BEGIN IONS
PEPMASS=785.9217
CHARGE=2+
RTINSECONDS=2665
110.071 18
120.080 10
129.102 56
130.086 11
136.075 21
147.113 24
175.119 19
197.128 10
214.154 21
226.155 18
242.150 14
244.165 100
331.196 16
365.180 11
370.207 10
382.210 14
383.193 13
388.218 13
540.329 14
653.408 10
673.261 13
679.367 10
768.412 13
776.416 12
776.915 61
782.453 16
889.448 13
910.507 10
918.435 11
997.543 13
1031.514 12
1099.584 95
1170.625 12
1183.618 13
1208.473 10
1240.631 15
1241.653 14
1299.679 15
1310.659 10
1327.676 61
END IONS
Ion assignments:
y1 +K	147.113
y2 +P	244.165
y3 +S	331.196
y4 +G	388.218
y8	918.435
y9 +L	1031.514
y12^2+ +NVI	679.367
b5	540.329
b6 +L	653.408
b7 +E	782.453
b8 +Q	910.507
b9 +S	997.543
b10 +W	1183.618
b11 +G	1240.631
b12 +S	1327.676
y1-H2O	129.102
y1-NH3	130.086
y2-H2O	226.155
y4-H2O	370.207
b12-NH3	1310.659
a12	1299.679
precursor-H2O^2+	776.915
Candidate: GRNVILEQSWGSPK - confident, 99%
Modified residues: none | Theoretical neutral mass: 1569.8263 Da | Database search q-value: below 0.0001 | Source protein: Heat shock protein 60 (100114031, A0A7M7G1E7) | Taxon: Nasonia vitripennis | Neutral mass: 1569.829 Da | Residues whose order the peaks leave open: G1-R2, N3-I5

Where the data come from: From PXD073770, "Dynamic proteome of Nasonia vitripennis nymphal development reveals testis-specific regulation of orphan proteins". Sample organism: Nasonia vitripennis. Cleaved with trypsin. Instrument used: Q Exactive HF.